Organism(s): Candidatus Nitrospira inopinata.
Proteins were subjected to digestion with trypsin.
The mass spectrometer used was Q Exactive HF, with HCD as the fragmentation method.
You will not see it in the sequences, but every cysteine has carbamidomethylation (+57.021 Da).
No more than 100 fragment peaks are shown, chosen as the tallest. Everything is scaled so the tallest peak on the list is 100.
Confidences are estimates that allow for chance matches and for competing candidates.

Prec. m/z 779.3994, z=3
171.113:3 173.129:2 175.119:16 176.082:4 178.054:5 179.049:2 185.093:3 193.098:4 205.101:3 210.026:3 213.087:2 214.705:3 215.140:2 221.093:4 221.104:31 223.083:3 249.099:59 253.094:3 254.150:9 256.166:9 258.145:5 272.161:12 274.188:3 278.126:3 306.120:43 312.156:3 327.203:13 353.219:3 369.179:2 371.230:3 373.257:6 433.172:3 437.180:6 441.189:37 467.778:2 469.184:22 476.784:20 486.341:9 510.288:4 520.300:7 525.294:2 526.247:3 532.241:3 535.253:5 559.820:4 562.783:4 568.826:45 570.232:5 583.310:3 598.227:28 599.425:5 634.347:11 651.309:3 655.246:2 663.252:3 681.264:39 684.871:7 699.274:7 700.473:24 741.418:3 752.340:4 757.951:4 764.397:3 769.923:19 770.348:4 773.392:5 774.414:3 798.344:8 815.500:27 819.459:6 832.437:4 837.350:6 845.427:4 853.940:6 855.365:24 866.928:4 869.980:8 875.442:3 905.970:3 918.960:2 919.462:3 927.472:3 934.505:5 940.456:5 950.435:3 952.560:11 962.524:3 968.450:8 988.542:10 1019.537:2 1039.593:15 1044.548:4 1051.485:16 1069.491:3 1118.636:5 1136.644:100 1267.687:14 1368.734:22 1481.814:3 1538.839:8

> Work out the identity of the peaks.
171.113: internal GI, 175.119: y1, 185.093: internal PS, 193.098: internal GY-CO, 215.140: internal IT, 221.093: internal GY, 221.104: a2, 249.099: b2, 253.094: internal HD, 254.150: internal GIT-H2O, 258.145: internal TVG, 272.161: internal GIT, 274.188: y2, 278.126: a3, 306.120: b3, 371.230: internal TVGI, 373.257: y3, 437.180: internal PSHD, 441.189: a4, 467.778: y8-H2O(2+), 469.184: b4, 476.784: y8(2+), 486.341: y4, 520.300: y9(2+), 526.247: b10-H2O(2+), 535.253: b10(2+), 559.820: y10-H2O(2+), 568.826: y10(2+), 570.232: a5, 598.227: b5, 599.425: y5, 634.347: y11(2+), 651.309: internal PSHDTI, 681.264: b6-H2O, 684.871: y12(2+), 699.274: b6, 700.473: y6, 741.418: y13(2+), 752.340: b14-H2O(2+), 769.923: y14(2+), 770.348: a7, 773.392: p-H2O(3+), 798.344: b7, 815.500: y7, 819.459: y15(2+), 837.350: b8-H2O, 855.365: b8, 869.980: y16(2+), 934.505: y17(2+), 940.456: a9, 950.435: b9-H2O, 952.560: y8, 968.450: b9, 1039.593: y9, 1044.548: y19(2+), 1051.485: b10-H2O, 1069.491: b10, 1118.636: y10-H2O, 1136.644: y10, 1267.687: y11, 1368.734: y12, 1481.814: y13, 1538.839: y14

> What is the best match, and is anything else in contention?
[Gln->pyro-Glu]-QHGYETVGITMPSHDTIIVVR 0.99

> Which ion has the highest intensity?
m/z 1136.644: y10, the last 10 residues (PSHDTIIVVR), charge 1+.

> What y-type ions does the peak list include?
y1, y2, y3, y4, y5, y6, y7, y8, y9, y10, y11, y12, y13, y14, y15, y16, y17 and y19.

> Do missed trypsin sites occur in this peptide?
No site was missed.